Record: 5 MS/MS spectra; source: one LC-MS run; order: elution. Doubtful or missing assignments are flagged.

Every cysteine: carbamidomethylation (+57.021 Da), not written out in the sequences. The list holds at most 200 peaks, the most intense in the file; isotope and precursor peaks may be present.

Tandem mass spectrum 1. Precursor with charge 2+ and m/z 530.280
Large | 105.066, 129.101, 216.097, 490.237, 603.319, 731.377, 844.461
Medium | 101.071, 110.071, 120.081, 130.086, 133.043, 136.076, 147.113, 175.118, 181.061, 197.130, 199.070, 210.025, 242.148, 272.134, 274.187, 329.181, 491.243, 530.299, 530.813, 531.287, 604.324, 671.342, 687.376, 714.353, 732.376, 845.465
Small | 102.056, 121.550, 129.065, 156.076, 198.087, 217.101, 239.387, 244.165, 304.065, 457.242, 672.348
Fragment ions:
  216.097 b(2)
  844.461 y(7)
  603.319 y(5)
  731.377 y(6)
  490.237 y(4)
  175.118 y(1)
  845.465 y(7) iso1
  329.181 b(3)
  732.376 y(6) iso1
  101.071 immonium Q
  604.324 y(5) iso1
  242.148 internal QL
  199.070 b(2)-NH3
  714.353 y(6)-NH3
  272.134 y(2)-NH3
  491.243 y(4) iso1
  217.101 b(2) iso1
  198.087 b(2)-H2O
  457.242 b(4)
Peptide: SQLQISNNR
Conf.: 0.99
Also possible: none
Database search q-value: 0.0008
Order not shown by the fragments: S1-Q2, S6-N8

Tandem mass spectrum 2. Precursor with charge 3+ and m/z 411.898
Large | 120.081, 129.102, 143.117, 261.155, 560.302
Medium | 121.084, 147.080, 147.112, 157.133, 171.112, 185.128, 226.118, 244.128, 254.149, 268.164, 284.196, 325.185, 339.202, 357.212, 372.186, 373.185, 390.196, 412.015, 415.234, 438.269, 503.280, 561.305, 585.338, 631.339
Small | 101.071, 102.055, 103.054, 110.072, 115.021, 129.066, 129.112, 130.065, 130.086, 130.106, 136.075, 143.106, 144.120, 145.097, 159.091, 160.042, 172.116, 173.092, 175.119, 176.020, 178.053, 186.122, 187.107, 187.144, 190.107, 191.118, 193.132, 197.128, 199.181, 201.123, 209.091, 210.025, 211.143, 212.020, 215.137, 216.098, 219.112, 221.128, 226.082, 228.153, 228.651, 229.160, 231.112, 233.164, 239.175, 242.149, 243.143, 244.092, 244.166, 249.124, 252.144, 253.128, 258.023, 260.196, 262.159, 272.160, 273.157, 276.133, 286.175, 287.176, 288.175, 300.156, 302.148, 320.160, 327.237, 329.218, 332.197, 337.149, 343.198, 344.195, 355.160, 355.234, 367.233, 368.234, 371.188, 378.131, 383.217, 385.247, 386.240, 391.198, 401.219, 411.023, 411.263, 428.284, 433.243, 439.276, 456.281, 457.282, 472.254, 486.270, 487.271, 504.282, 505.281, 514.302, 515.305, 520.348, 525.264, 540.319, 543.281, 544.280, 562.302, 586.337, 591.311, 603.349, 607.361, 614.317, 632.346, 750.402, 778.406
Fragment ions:
  120.081 immonium F
  560.302 y(5)
  143.117 internal AV-CO
  261.155 y(2)
  129.102 y(1)-H2O
  372.186 y(3)-H2O
  171.112 internal AV
  631.339 y(6)
  390.196 y(3)
  185.128 b(2)
  147.112 y(1)
  561.305 y(5) iso1
  157.133 a(2)
  438.269 b(5)-H2O
  121.084 immonium F iso1
  254.149 internal VAT-H2O
  503.280 y(4)
  284.196 b(3)
  244.128 y(2)-NH3
  585.338 b(6)-H2O
  242.149 internal AVA
  130.086 y(1)-NH3
  632.346 y(6) iso1
  504.282 y(4) iso1
  302.148 internal ATF-H2O
  391.198 internal ATFA
  456.281 b(5)
  343.198 internal AVAT
  262.159 y(2) iso1
  221.128 internal TF-CO
  129.066 internal AG
  244.092 internal EN
  272.160 internal VAT
  778.406 y(7)
  173.092 internal AT
  219.112 internal FA
  102.055 immonium E
  226.082 internal EN-H2O
  355.234 b(4)
  428.284 a(5)
  191.118 internal FA-CO
  145.097 internal AT-CO
  300.156 internal GIE
  101.071 internal AG-CO
  144.120 internal AV-CO iso1
  249.124 internal TF
  505.281 y(4) iso2
  320.160 internal ATF
  614.317 y(6)-NH3
  603.349 b(6)
  231.112 internal TF-H2O
  252.144 y(4)^2+
  586.337 b(6)-H2O iso1
  243.143 y(2)-H2O
  172.116 internal AV iso1
  439.276 b(5)-H2O iso1
  216.098 internal EN-CO
  327.237 a(4)
  276.133 internal FAG
Peptide: LAVATFAGIENK
Conf.: 0.99
Also possible: none
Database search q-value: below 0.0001
Order not shown by the fragments: L1-A2

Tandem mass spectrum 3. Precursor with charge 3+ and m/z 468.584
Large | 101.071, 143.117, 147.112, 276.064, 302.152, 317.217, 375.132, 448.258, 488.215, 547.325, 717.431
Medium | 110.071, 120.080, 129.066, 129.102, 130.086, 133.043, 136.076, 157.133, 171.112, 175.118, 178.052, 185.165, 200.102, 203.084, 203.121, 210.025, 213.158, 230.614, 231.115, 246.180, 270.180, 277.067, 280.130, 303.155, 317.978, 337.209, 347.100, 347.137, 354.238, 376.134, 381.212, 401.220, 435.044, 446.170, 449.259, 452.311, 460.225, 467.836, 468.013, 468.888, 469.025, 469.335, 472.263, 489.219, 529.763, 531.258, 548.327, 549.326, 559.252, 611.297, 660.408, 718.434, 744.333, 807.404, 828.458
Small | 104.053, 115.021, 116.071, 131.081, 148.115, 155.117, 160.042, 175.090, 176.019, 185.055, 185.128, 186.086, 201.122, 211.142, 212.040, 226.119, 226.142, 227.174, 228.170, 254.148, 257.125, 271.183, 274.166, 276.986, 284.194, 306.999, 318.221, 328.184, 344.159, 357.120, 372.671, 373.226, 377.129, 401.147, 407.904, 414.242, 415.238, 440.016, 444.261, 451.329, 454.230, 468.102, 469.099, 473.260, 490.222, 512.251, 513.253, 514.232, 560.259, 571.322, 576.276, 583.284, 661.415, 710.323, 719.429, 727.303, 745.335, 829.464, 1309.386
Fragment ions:
  375.132 b(3)
  547.325 y(5)
  448.258 y(4)
  488.215 b(4)
  101.071 immonium Q
  276.064 b(2)
  717.431 y(7)
  302.152 internal VMA
  147.112 y(1)
  143.117 internal GI-CO
  317.217 y(3)
  129.102 y(1)-H2O
  246.180 y(2)
  231.115 internal VM
  347.137 a(3)
  376.134 b(3) iso1
  559.252 b(5)
  548.327 y(5) iso1
  718.434 y(7) iso1
  130.086 y(1)-NH3
  449.259 y(4) iso1
  157.133 internal IA-CO
  270.180 internal GIV
  203.084 internal MA
  133.043 a(1)
  200.102 internal AQ
  401.220 internal GIVM
  203.121 internal VM-CO
  171.112 internal GI
  828.458 y(8)-NH3
  531.258 a(5)
  660.408 y(6)
  489.219 b(4) iso1
  185.165 internal VI-CO
  744.333 b(7)
  549.326 y(5) iso2
  213.158 internal VI
  277.067 b(2) iso1
  303.155 internal VMA iso1
  415.238 y(12)^3+
  104.053 immonium M
  560.259 b(5) iso1
  829.464 y(8)-NH3 iso1
  228.170 y(2)-H2O
  185.128 internal IA
  727.303 b(7)-NH3
  274.166 y(5)^2+
  745.335 b(7) iso1
  328.184 internal DVI
  661.415 y(6) iso1
  175.090 internal MA-CO
  318.221 y(3) iso1
  357.120 b(3)-H2O
  271.183 internal GIV iso1
  490.222 b(4) iso2
  284.194 internal VIA
  257.125 internal AQG
  186.086 internal QG
  148.115 y(1) iso1
Peptide: CDVIAQGIVMAVK
Conf.: 0.99
Also possible: none
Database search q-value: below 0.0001
Order not shown by the fragments: none

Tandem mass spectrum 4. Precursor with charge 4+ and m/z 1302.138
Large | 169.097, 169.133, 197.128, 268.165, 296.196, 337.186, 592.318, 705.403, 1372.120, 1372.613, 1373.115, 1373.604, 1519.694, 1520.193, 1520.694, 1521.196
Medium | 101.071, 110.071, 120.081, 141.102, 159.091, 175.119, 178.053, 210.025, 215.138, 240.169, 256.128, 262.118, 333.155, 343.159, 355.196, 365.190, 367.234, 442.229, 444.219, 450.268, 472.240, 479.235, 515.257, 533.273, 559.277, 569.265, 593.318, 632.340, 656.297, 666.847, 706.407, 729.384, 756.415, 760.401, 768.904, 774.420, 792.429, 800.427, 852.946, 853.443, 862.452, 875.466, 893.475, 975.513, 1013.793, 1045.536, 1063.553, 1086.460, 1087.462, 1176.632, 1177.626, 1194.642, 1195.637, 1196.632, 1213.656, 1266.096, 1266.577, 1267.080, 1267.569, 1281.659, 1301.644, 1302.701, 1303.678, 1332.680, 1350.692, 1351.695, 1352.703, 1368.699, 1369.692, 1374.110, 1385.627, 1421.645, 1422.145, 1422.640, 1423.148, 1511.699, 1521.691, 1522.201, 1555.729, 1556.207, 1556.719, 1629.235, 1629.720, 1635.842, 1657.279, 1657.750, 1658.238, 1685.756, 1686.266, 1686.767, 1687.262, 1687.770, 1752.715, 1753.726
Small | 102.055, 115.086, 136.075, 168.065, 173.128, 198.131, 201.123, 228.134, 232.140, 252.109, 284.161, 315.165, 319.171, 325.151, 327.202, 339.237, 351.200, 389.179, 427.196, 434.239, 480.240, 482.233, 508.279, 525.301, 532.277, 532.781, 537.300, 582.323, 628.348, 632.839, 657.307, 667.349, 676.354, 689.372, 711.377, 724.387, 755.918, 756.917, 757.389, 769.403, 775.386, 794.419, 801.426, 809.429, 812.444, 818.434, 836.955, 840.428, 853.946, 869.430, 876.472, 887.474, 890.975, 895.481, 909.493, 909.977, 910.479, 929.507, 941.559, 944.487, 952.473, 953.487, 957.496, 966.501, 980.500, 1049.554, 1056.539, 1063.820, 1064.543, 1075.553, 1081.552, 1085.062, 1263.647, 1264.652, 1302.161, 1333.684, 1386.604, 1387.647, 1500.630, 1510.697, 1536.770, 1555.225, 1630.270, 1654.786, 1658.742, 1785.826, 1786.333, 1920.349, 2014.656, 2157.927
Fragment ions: no assignments
Peptide: unknown

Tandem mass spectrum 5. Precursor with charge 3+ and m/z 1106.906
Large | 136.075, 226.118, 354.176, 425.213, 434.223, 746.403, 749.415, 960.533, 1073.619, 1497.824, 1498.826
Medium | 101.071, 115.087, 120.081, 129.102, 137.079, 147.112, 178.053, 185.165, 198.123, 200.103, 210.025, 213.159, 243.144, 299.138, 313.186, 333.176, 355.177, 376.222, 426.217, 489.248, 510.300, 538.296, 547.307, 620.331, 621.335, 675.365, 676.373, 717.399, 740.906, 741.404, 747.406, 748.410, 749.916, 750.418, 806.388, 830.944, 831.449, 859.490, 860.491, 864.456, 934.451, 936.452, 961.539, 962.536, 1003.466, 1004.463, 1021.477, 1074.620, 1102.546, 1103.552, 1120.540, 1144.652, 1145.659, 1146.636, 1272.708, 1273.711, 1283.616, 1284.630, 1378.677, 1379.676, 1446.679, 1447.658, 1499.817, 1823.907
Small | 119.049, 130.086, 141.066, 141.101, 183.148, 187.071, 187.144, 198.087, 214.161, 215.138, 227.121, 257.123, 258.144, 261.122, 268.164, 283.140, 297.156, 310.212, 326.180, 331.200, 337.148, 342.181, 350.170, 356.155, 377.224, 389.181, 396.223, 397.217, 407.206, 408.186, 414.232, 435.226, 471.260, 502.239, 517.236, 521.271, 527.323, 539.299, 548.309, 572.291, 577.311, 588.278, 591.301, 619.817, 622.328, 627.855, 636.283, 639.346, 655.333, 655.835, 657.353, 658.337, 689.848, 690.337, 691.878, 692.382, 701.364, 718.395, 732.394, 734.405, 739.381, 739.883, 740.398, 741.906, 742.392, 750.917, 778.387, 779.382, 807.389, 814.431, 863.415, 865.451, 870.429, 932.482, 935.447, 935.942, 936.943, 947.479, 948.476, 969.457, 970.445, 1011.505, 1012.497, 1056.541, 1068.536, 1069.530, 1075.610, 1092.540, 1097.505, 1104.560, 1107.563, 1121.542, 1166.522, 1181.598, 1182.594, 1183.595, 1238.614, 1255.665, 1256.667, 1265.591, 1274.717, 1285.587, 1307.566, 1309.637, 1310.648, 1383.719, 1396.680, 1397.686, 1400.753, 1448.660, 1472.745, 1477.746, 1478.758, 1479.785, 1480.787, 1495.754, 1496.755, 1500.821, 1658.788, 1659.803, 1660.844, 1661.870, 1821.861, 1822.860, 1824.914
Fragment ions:
  136.075 immonium Y
  226.118 internal PQ
  960.533 y(9)
  354.176 internal PQQ
  746.403 y(7)
  1497.824 y(14)
  749.415 y(14)^2+
  425.213 internal PQQA
  1073.619 y(10)
  1498.826 y(14) iso1
  434.223 y(4)
  749.916 y(14)^2+ iso1
  213.159 b(2)
  961.539 y(9) iso1
  1144.652 y(11)
  1074.620 y(10) iso1
  859.490 y(8)
  333.176 y(3)
  1272.708 y(12)
  1145.659 y(11) iso1
  547.307 y(5)
  675.365 y(6)
  376.222 b(3)
  185.165 a(2)
  538.296 internal PQQAI
  747.406 y(7) iso1
  1273.711 y(12) iso1
  750.418 y(14)^2+ iso2
  147.112 y(1)
  831.449 y(15)^2+ iso1
  830.944 y(15)^2+
  1499.817 y(14) iso2
  741.404 y(14)-NH3^2+ iso1
  101.071 immonium Q
  137.079 immonium Y iso1
  860.491 y(8) iso1
  740.906 y(14)-NH3^2+
  426.217 internal PQQA iso1
  1379.676 b(13)-H2O iso1
  129.102 y(1)-H2O
  355.177 internal PQQ iso1
  198.123 internal PQ-CO
  864.456 b(7)
  1378.677 b(13)-H2O
  489.248 internal PPFF
  200.103 internal QA
  962.536 y(9) iso2
  120.081 immonium F
  717.399 b(6)
  676.373 y(6) iso1
  313.186 internal QAI
  748.410 y(7) iso2
  658.337 y(6)-NH3
  215.138 internal IT
  1181.598 b(10)
  1496.755 b(14) iso1
  636.283 internal PPFFM(ox)
  389.181 internal YPQ
  342.181 internal PPF
  227.121 internal PQ iso1
  1495.754 b(14)
  692.382 y(13)-NH3^2+
  741.906 y(14)-NH3^2+ iso2
  539.299 internal PQQAI iso1
  517.236 internal YPQQ
  1182.594 b(10) iso1
  258.144 y(2)-H2O
  130.086 y(1)-NH3
  1238.614 b(11)
  1397.686 b(13) iso1
  261.122 internal YP
  1396.680 b(13)
  257.123 internal QQ
  435.226 y(4) iso1
  414.232 internal QAIT
  1500.821 y(14) iso3
  657.353 y(6)-H2O
  639.346 internal PQQAIT
  377.224 b(3) iso1
  548.309 y(5) iso1
  350.170 internal SVY
  1274.717 y(12) iso2
  1011.505 b(8)
  1477.746 b(14)-H2O
  1480.787 y(14)-NH3
  187.144 internal IT-CO
  691.878 y(13)-H2O^2+
  214.161 b(2) iso1
  750.917 y(14)^2+ iso3
  1183.595 b(10) iso2
  627.855 y(12)-H2O^2+
  187.071 internal GE
  1478.758 b(14)-H2O iso1
Peptide: LVYPPFFM(ox)GLGASVYYPQQAITIAQITGEK
Conf.: 0.99
Also possible: none
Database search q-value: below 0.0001
Source protein: MICOS complex subunit Mic26 (Apoo, Q9DCZ4)
Position in protein: 136-165
Order not shown by the fragments: L1-V2, P4-F6, G9-L10, A12-S13, P17-Q18, G28-E29

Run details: Organisms in this study: Homo sapiens and Mus musculus. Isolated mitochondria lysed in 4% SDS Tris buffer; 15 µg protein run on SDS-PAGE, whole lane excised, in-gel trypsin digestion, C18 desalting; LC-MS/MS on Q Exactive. Digestion enzyme: trypsin. The instrument used was Q Exactive.